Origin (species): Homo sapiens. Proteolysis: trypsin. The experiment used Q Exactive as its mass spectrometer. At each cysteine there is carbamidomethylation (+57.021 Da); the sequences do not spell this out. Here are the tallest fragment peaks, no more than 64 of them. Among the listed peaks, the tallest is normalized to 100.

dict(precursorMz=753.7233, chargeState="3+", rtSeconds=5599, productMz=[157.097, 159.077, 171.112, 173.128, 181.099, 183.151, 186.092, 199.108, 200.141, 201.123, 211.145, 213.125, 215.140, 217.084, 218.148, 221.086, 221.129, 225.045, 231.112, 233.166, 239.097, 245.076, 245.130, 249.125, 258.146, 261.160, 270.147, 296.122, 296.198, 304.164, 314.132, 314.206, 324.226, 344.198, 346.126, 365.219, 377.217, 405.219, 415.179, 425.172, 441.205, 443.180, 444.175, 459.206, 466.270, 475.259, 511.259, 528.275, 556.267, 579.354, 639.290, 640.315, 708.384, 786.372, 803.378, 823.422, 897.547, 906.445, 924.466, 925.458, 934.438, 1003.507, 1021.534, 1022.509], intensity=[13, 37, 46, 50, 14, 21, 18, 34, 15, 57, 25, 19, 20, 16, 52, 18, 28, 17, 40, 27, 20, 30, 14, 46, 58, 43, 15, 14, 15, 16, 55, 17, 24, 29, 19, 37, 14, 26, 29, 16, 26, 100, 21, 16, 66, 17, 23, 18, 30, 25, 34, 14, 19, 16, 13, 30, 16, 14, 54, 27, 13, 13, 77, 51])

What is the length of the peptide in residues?
22 residues in total.

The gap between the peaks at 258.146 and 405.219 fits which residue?
Difference 147.073, in line with phenylalanine (F) (residue mass 147.068).

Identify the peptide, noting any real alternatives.
TGVFLFTASSGGLPTDEITFAK - firm

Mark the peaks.
y(2) 218.148; y(3) 365.219; y(4) 466.270; y(5) 579.354; y(6) 708.384; y(7) 823.422; y(9) 1021.534; y(9)²⁺ 511.259; b(2) 159.077; b(3) 258.146; b(4) 405.219; b(9) 924.466; y(2)-H2O 200.141; y(2)-NH3 201.123; y(8)-H2O 906.445; y(9)-H2O 1003.507; a(4) 377.217; int GVF 304.164; int TDE 346.126; int PTDE 443.180; int TDEI 459.206

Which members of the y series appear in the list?
y2, y3, y4, y5, y6, y7 and y9.

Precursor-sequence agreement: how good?
Against the calculated m/z of 753.7230, the error is +0.4 ppm.

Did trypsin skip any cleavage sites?
No, none.